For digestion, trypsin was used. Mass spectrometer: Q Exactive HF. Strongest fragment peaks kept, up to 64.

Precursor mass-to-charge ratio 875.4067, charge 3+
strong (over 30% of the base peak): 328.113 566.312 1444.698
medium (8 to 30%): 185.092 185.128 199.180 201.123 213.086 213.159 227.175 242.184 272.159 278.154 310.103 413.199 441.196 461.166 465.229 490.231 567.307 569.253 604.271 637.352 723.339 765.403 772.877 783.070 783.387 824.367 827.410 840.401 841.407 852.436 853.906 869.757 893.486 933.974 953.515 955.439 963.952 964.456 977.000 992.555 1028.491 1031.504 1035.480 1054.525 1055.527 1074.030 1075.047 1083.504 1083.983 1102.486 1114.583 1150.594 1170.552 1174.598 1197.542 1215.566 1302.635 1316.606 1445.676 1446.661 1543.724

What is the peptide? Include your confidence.
DPDIQEGYYVGATIFDHVNPDMK [very strong]

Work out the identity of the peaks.
185.092: a2
213.086: b2
278.154: y2
310.103: b3-H2O
328.113: b3
413.199: a4
441.196: b4
490.231: y4
569.253: b5
604.271: y5
840.401: y7
841.407: y7 isotope
853.906: y15++
955.439: y8
963.952: y17++
964.456: y17++ isotope
1028.491: y18++
1083.504: y19-H2O++
1083.983: y19-NH3++
1102.486: y9
1197.542: y21-H2O++
1215.566: y10
1316.606: y11
1444.698: y13

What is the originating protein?
Malonate-semialdehyde dehydrogenase (iolA, A0ABN3Z6U2), residues 357 to 379.

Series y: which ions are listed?
y2, y4, y5, y7, y8, y9, y10, y11, y13, y15, y17 and y18.

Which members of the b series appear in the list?
b2, b3, b4 and b5.